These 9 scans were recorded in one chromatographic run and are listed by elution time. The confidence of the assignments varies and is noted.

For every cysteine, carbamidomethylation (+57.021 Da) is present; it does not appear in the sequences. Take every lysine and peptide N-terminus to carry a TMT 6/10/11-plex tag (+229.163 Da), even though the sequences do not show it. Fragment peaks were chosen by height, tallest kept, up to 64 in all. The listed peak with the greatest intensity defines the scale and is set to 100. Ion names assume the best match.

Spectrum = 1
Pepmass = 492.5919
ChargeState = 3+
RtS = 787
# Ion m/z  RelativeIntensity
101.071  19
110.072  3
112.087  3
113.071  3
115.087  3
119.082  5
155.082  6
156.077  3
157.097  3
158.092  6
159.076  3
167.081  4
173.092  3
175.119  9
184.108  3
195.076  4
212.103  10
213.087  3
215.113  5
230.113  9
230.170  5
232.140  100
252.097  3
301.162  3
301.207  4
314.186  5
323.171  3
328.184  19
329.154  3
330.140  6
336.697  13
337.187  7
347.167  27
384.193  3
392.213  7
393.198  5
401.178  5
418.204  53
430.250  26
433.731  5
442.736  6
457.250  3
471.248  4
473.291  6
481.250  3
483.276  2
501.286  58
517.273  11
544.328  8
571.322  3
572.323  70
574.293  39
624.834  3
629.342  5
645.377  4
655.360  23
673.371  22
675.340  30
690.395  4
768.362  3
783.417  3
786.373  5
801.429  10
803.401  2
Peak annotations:
y1	175.119
y2	232.140
y3	347.167
y4	418.204
y5	517.273
y6	574.293
y7	675.340
y8	803.401
b1	301.207
b2	430.250
b3	501.286
b4	572.323
b5	673.371
b6	801.429
y1-NH3	158.092
y2-NH3	215.113
y3-H2O	329.154
y3-NH3	330.140
y4-NH3	401.178
y8-NH3	786.373
y8-H2O^2	393.198
b3-H2O	483.276
b5-H2O	655.360
b6-H2O	783.417
a3	473.291
a4	544.328
a5	645.377
AT-H2O internal	155.082
GV internal	157.097
TG internal	159.076
AT internal	173.092
TQ-H2O internal	212.103
TQ internal	230.113
imm Q	101.071
imm R-NH3	112.087
intact tag	230.170
Putative IDs:
- AEAATQTGVAN(+0.98)GR (confidence 0.99)
Mods: deamidation on N11
Elemental formula: C57[13C]4H103N18[15N]O23
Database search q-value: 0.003
Residues whose order the peaks leave open: none

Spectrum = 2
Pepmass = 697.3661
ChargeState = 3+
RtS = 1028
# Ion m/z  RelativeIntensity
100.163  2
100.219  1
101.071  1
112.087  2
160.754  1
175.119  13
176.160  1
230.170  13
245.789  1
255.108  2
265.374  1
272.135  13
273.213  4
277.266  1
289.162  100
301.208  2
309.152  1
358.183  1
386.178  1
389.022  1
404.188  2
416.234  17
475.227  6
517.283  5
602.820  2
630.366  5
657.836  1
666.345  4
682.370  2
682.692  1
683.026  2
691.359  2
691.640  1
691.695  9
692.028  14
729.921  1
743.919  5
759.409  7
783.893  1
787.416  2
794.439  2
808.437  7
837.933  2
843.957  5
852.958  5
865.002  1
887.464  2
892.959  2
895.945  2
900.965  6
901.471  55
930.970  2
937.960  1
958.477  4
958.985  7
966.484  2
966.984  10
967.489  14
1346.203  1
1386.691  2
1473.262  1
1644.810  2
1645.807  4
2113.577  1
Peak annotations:
y1	175.119
y2	289.162
y3	404.188
y4	475.227
y9^2	666.345
y11^2	787.416
y12^2	837.933
b1	301.208
b2	416.234
b3	517.283
b4	630.366
b5	759.409
b6	887.464
b9^2	743.919
b10^2	808.437
b11^2	843.957
b12^2	901.471
y2-NH3	272.135
y3-H2O	386.178
y9-NH3^2	657.836
b12-NH3^2	892.959
a1	273.213
parent-H2O^3	691.359
parent-NH3^3	691.695
imm Q	101.071
imm R-NH3	112.087
intact tag	230.170
parent-NH3^3 iso1	692.028
Putative IDs:
- ADTLEQQNKEAN(+0.98)NR (confidence 0.99)
Mods: deamidation on N12
Elemental formula: C80[13C]8H146N24[15N]2O32
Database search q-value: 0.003
Residues whose order the peaks leave open: Q7-K9

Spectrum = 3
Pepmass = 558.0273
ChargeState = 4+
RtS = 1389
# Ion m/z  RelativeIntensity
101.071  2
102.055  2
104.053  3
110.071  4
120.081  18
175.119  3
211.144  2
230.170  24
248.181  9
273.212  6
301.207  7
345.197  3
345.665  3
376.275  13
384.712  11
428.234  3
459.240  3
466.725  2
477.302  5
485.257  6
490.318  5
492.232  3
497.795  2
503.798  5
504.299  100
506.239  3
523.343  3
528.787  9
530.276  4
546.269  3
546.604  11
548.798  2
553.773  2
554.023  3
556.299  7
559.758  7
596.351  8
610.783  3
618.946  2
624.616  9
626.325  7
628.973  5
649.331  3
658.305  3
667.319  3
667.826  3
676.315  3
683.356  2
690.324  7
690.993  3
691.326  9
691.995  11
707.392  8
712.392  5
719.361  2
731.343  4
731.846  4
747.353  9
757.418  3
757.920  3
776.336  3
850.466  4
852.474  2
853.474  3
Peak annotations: no ion series assigned
Putative IDs: no confident match

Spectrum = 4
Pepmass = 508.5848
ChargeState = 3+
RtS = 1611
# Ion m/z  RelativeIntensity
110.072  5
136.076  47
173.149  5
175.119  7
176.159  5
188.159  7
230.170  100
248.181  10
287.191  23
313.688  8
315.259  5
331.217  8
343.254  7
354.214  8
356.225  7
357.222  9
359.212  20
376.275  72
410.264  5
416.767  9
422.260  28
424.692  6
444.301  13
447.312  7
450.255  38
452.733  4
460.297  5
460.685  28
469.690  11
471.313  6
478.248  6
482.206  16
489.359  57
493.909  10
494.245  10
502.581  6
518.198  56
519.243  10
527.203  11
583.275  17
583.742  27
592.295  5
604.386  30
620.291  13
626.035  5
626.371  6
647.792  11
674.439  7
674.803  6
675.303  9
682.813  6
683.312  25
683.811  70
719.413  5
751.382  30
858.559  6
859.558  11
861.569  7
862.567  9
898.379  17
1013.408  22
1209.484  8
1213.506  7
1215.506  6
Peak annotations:
y1	376.275
y2	489.359
y3	626.371
y3^2	313.688
y5^2	452.733
y7^2	583.275
b1	359.212
b2	519.243
b3	620.291
b5	898.379
a1	331.217
a3	592.295
parent-H2O^3	502.581
imm Y	136.076
intact tag	230.170
Putative IDs:
- ECTYDDIK with a sodium ion in place of a proton (+21.982 Da); the site is not settled (confidence 0.90)

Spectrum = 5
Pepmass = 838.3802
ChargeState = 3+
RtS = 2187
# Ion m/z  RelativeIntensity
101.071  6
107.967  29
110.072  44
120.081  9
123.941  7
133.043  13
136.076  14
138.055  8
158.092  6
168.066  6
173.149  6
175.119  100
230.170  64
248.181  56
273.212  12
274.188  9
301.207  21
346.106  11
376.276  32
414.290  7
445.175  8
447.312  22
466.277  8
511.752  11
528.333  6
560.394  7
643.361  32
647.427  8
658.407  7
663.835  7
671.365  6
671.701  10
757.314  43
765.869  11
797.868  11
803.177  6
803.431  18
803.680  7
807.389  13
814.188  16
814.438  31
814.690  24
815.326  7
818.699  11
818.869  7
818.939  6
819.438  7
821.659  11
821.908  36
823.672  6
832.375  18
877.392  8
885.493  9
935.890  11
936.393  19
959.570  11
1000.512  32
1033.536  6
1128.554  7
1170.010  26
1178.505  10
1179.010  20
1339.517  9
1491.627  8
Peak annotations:
y1	175.119
y6	877.392
y11	1491.627
y14^2	935.890
b1	301.207
b2	414.290
b3	528.333
b4	643.361
b6	885.493
b12^2	818.869
b17^2	1170.010
y1-NH3	158.092
a1	273.212
parent-H2O^3	832.375
imm Q	101.071
imm H	110.072
imm Y	136.076
intact tag	230.170
y14^2 iso1	936.393
Putative IDs:
- AINDLEDHYGQEWTYHDR with a sodium ion in place of a proton (+21.982 Da) (unlocalised) (confidence 0.40)

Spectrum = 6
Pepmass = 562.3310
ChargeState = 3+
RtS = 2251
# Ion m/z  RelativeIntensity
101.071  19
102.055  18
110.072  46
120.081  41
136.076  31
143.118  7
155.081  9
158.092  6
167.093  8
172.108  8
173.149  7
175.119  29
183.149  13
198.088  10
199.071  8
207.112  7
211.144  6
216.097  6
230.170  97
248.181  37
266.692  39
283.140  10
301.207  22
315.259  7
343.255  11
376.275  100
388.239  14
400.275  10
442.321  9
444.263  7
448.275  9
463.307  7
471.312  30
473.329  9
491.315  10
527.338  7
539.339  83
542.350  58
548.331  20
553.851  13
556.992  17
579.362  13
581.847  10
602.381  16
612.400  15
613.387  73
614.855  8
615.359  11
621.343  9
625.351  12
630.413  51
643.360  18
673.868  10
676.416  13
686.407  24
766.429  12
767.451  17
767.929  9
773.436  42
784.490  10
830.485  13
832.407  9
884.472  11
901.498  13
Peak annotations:
y1	175.119
y5	579.362
y6	676.416
y8	830.485
b2	388.239
b5	643.360
y1-NH3	158.092
b5-H2O	625.351
intact tag	230.170
Putative IDs:
- SAPGTPLGPPPPIPR isolated at M+2 (confidence 0.80)

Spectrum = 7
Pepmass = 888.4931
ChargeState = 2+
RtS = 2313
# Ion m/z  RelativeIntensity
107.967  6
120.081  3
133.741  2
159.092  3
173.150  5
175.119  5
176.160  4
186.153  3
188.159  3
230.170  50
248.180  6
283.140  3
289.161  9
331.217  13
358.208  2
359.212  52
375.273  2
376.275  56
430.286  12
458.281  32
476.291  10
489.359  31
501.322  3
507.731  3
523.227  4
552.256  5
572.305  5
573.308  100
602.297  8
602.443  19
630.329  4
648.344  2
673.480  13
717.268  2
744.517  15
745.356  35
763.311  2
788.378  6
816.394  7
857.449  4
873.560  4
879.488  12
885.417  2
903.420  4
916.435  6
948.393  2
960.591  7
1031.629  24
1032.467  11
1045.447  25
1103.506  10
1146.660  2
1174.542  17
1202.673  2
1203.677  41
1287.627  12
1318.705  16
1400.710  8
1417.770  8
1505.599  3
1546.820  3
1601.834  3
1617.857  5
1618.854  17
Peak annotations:
y1	376.275
y2	489.359
y3	602.443
y4	673.480
y5	744.517
y6	873.560
y7	960.591
y8	1031.629
y9	1146.660
y10	1203.677
y11	1318.705
y12	1417.770
b1	359.212
b2	458.281
b3	573.308
b4	630.329
b5	745.356
b6	816.394
b7	903.420
b8	1032.467
b9	1103.506
b10	1174.542
b11	1287.627
b12	1400.710
b7-H2O	885.417
a1	331.217
a2	430.286
parent-H2O^2	879.488
intact tag	230.170
Putative IDs:
- EVN(+0.98)GDASEAALLK (confidence 0.99)
Mods: deamidation on N3
Elemental formula: C71[13C]8H132N16[15N]2O27
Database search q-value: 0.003
Residues whose order the peaks leave open: none

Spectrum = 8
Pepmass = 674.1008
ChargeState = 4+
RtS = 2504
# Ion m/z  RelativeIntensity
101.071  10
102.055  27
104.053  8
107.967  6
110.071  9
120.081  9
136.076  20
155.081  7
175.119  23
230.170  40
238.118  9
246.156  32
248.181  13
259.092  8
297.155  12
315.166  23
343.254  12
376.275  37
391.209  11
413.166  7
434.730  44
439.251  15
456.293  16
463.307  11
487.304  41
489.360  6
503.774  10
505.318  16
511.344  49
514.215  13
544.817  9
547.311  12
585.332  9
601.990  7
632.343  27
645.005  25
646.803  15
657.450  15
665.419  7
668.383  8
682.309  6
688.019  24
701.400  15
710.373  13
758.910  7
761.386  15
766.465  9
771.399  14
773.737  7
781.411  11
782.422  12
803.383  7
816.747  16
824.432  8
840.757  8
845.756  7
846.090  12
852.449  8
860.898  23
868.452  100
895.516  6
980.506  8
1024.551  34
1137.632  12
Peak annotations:
y1	175.119
y2	246.156
y6^2	487.304
y7^2	544.817
y10^2	701.400
y11^2	758.910
y12^2	824.432
y13^3	601.990
y14^3	645.005
y15^3	688.019
b4	632.343
b5	761.386
b9^2	646.803
b12^2	803.383
b13^2	860.898
b16^3	773.737
b17^3	816.747
imm Q	101.071
imm E	102.055
imm M	104.053
intact tag	230.170
Putative IDs:
- SLSDEERMDALEN(+0.98)QLKEAR (confidence 0.98)
Mods: deamidation on N13
Elemental formula: C106[13C]8H191N29[15N]2O41S
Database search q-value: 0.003
Residues whose order the peaks leave open: S1-D4, A10-E12, Q14-K16

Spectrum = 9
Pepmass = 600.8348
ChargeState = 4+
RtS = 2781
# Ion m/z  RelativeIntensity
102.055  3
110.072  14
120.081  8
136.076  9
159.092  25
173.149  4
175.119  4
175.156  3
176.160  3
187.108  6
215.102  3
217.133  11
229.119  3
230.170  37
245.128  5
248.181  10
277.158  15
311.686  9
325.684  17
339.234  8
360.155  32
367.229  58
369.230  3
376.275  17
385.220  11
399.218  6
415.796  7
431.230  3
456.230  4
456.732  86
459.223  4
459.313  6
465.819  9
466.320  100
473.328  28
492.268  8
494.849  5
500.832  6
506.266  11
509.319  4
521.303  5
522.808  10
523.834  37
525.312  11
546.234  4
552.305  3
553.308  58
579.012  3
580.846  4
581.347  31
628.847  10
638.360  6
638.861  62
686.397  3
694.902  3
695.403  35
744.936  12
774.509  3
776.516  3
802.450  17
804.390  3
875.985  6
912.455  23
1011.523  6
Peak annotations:
y1	376.275
y2	473.328
y3^2	415.796
y4^2	466.320
y5^2	523.834
y6^2	581.347
y7^2	638.861
y8^2	695.403
y9^2	744.936
y10^2	802.450
y11^2	875.985
b1	367.229
b2	553.308
b2^2	277.158
b3^2	325.684
b4^2	399.218
b5	912.455
b5^2	456.732
b6	1011.523
b6^2	506.266
y8-H2O^2	686.397
a1	339.234
a2	525.312
DV-CO internal	187.108
DV internal	215.102
PF-CO internal	217.133
ID internal	229.119
PF internal	245.128
PFD internal	360.155
PFDV internal	459.223
TK internal	459.313
WPFD internal	546.234
imm H	110.072
imm F	120.081
imm W	159.092
intact tag	230.170
Putative IDs:
- HWPFDVIDDN(+0.98)TKPK (confidence 0.99)
Mods: deamidation on N10
Elemental formula: C103[13C]12H173N22[15N]3O30
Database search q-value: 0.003
Residues whose order the peaks leave open: none

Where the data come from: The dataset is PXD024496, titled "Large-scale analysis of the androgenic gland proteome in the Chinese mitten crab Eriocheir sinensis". The origin of the sample is Eriocheir sinensis. Sample details: material: androgenic gland. Digested with trypsin. Instrument = Q Exactive HF; fragmentation = HCD.